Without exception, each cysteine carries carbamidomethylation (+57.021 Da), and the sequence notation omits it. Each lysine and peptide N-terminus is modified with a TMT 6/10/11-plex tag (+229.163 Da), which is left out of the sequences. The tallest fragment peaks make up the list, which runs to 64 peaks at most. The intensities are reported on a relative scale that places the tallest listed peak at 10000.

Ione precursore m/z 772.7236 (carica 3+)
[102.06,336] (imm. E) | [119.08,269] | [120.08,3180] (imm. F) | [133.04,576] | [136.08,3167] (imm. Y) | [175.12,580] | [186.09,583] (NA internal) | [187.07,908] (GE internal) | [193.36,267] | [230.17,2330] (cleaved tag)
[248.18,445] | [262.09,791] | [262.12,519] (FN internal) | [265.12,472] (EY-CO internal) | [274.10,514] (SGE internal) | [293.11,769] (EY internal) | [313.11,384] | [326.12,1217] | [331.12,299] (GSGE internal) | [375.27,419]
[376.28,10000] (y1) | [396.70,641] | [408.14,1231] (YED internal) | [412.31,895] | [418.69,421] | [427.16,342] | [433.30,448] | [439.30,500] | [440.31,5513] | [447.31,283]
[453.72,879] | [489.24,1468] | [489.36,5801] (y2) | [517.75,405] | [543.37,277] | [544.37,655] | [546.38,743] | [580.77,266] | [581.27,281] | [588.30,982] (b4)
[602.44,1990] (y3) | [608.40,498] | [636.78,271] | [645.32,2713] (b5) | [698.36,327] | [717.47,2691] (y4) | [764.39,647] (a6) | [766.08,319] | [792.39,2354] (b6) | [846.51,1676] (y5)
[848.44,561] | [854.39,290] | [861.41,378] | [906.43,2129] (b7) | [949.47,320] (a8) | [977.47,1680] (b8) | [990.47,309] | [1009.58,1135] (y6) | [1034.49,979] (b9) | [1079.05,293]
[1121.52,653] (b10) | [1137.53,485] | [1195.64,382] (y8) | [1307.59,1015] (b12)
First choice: GD[Dehydrated]GFGFNAGSGEYEDLIK (0.85)
Modified residues: dehydration on D2; Formula: C99[13C]8H156N22[15N]2O33; Theoretical neutral mass: 2315.1476 Da; Backbone bonds with an ion: 13 of 17; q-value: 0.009; Protein: Chaperonin GroEL (groL, A0A6P1ZMB9); Residues: 473-490

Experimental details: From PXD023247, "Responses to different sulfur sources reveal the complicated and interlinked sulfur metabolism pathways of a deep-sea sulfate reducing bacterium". The origin of the sample is Oceanidesulfovibrio marinus. Recorded for this sample: run type: fraction series; strain: CS1; material: cells. Digestion protease: trypsin. These are HCD spectra acquired on Q Exactive Plus.